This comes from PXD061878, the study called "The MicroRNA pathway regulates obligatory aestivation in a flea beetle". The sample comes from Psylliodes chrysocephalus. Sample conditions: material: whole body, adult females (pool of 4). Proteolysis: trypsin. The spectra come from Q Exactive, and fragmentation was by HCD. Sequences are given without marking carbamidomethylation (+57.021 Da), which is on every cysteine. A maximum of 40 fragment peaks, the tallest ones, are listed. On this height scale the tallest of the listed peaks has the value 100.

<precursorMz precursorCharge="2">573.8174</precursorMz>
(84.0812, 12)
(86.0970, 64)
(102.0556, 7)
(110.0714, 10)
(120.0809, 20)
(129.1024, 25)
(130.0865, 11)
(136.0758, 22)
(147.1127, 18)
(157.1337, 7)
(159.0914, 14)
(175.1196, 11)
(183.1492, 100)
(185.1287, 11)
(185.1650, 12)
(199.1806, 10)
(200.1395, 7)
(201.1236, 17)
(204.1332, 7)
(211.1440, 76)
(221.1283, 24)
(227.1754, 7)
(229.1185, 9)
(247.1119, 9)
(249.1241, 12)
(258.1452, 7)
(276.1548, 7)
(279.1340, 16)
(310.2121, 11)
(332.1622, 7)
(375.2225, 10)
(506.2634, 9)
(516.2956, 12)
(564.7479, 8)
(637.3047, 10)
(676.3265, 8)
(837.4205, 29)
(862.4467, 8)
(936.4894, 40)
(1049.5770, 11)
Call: PLVSLMMVEK, 99%
Modifications: none
Elemental formula: C51H91N11O14S2
Calculated monoisotopic mass: 1145.6188 Da
Error: +1.2 ppm
Intensity explained: 67%
Backbone bonds with an ion: 8 of 9
Protein match: 26S proteasome regulatory subunit 8 (PSYICH_LOCUS6062, A0A9P0CSE3)
Taxon: Psylliodes chrysocephalus
Observed mass: 1145.620 Da
Order not shown by the fragments: S4-L5
Marked peaks: 84.0812 imm(K-17); 86.0970 imm(L/I); 102.0556 imm(E); 129.1024 y1-18; 130.0865 y1-17; 147.1127 y1; 183.1492 a2; 201.1236 int. SL; 211.1440 b2; 229.1185 int. VE; 258.1452 y2-18; 276.1548 y2; 310.2121 b3; 332.1622 int. SLM; 375.2225 y3; 506.2634 y4; 637.3047 y5; 837.4205 y7; 936.4894 y8; 1049.5770 y9